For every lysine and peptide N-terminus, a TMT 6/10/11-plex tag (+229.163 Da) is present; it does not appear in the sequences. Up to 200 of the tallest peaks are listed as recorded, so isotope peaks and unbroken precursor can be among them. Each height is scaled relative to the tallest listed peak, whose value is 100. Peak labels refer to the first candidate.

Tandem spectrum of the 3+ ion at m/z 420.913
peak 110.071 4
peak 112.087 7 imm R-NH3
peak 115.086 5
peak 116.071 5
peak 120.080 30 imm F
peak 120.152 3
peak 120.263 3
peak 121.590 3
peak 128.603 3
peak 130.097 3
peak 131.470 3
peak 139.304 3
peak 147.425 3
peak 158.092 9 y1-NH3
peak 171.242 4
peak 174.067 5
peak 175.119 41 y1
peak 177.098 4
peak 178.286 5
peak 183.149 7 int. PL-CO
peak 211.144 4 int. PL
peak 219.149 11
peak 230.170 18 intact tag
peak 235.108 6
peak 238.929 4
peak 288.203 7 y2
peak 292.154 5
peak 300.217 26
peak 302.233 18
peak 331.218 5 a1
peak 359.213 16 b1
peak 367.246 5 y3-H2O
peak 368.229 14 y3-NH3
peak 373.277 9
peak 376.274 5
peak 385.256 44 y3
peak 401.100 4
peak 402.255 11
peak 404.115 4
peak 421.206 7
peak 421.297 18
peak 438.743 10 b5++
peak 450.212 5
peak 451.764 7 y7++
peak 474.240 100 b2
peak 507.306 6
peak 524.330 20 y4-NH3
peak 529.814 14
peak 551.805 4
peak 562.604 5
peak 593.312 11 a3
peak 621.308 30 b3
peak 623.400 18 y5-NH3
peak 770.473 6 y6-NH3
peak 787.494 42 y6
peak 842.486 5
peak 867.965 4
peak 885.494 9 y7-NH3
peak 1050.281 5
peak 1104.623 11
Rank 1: EDFVRPLR - confident
Modifications: only the fixed ones
Chemical formula: C54[13C]4H94N15[15N]O15
Share of listed intensity explained: 65%
Cleavages seen: 6 of 7
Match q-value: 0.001
Neutral mass: 1259.717 Da

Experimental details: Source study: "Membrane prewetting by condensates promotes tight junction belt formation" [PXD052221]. The sample comes from Canis lupus familiaris. Enzyme: trypsin. Spectrometer: Orbitrap Fusion Lumos.